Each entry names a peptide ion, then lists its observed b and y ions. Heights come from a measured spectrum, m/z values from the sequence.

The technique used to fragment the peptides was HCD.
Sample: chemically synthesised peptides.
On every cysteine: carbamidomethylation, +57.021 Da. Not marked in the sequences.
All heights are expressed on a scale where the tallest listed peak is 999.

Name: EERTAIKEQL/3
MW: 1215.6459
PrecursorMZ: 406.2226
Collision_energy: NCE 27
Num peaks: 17
132.1019 999 y1
259.0925 33 b2
259.1526 67 y4^2
260.1605 67 y2
389.2031 100 y3
414.7323 67 b7^2
415.1936 67 b3
479.2536 633 b8^2
479.7876 333 y8^2
516.2413 166 b4
517.2980 833 y4
543.2829 400 b9^2
544.3090 366 y9^2
587.2784 566 b5
630.3821 500 y5
700.3624 766 b6
828.4574 67 b7

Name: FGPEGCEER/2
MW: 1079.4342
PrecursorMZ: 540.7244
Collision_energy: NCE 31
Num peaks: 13
175.1190 50 y1
205.0972 60 b2
302.1499 10 b3
304.1616 80 y2
431.1925 20 b4
433.2041 40 y3
438.6794 999 y7^2
467.1902 210 y8^2
593.2348 80 y4
650.2562 559 y5
779.2988 310 y6
876.3516 190 y7
933.3730 210 y8

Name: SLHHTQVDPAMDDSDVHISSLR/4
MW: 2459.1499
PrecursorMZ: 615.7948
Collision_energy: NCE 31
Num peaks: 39
175.1190 210 y1
201.1234 200 b2
288.2030 40 y2
338.1823 150 b3
352.6774 470 b6^2
356.7086 280 y6^2
375.2350 110 y3
402.2116 140 b7^2
406.2429 300 y7^2
459.7250 999 b8^2
462.2671 659 y4
463.7563 60 y8^2
475.2412 170 b4
507.2724 170 y9^2
508.2514 220 b9^2
514.9120 500 y14^3
543.7700 170 b10^2
564.7858 250 y10^2
575.3511 490 y5
576.2889 120 b5
586.2772 30 y16^3
622.2993 619 y11^2
687.8195 799 y12^2
704.3475 300 b6
712.4100 539 y6
723.3381 430 y13^2
754.0186 50 y20^3
771.8645 849 y14^2
803.4158 200 b7
811.4785 120 y7
829.3779 150 y15^2
918.4428 599 b8
926.5054 80 y8
1013.5374 160 y9
1086.5327 70 b10
1128.5643 120 y10
1243.5913 190 y11
1374.6318 80 y12
1445.6689 80 y13

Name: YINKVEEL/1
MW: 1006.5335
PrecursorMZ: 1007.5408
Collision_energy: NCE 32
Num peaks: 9
277.1547 340 b2
391.1976 400 b3
519.2925 340 b4
617.3505 180 y5
618.3610 999 b5
731.3934 160 y6
747.4036 360 b6
844.4775 20 y7
876.4462 200 b7